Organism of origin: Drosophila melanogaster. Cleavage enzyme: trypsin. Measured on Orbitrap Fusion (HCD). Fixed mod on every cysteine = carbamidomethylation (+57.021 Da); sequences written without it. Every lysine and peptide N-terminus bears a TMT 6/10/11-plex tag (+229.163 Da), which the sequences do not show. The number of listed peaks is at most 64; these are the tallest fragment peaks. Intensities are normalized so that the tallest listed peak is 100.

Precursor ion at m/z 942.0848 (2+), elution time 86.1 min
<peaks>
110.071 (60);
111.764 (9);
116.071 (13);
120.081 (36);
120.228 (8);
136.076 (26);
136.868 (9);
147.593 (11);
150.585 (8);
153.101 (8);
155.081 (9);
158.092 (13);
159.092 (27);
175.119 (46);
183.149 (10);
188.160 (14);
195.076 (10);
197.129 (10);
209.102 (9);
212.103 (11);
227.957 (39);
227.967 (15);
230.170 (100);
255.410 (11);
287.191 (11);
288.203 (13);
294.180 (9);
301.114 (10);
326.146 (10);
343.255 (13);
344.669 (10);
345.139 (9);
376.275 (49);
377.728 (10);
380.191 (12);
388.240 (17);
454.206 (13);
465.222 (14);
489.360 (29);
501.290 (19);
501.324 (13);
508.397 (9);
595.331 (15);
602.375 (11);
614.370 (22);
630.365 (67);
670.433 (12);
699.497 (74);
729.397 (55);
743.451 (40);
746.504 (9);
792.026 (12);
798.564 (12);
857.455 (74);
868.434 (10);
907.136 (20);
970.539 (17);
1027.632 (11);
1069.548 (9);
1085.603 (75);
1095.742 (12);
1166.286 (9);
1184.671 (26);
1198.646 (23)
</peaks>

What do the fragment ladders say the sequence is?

Neutral precursor mass: 1882.155 Da, from m/z 942.0848 at charge 2+.

From the C-terminus, the y series, with water plus one proton (19.018) as its origin:
y1 376.275: +357.257 = K(+229.16)
y2 489.360: +113.085 = L/I
y4 699.497: +210.137 = possibly L/I + P (order not shown)
y5 798.564: +99.067 = V
y7 1027.632: +229.068 = possibly D + N (order not shown)
From: last y ion; to: whole peptide (MH+); difference: 855.53 = a gap, not read here

b-ion series, N-terminus onward, starting at 1.007 (a proton):
b1 287.191: +286.184 = G with the terminal +229.16
b2 388.240: +101.049 = T
b3 501.324: +113.084 = L/I
b4 630.365: +129.041 = E
b5 743.451: +113.086 = L/I
b? 1085.603: +342.152 = a gap, not read here
b? 1184.671: +99.068 = V

The complement of y 1027.632 lies 113.09 from b 743.451: L/I

Sequence with mass gaps: GTLELL{229.068}V{210.137}LK. Mass does not tell L from I, so L stands for either.

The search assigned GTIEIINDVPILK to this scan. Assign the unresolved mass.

229.068 Da is ND, whose residues add up to 229.070.
210.137 Da is PI, whose residues add up to 210.137.
Its calculated mass is 1882.154 Da, and the precursor gives 1882.155.

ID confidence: 99%
Explained peaks:
230.170  cleaved tag
287.191  b1
376.275  y1
388.240  b2
489.360  y2
501.324  b3
602.375  a4
630.365  b4
699.497  y4
743.451  b5
798.564  y5
1027.632  y7
1085.603  b8
1184.671  b9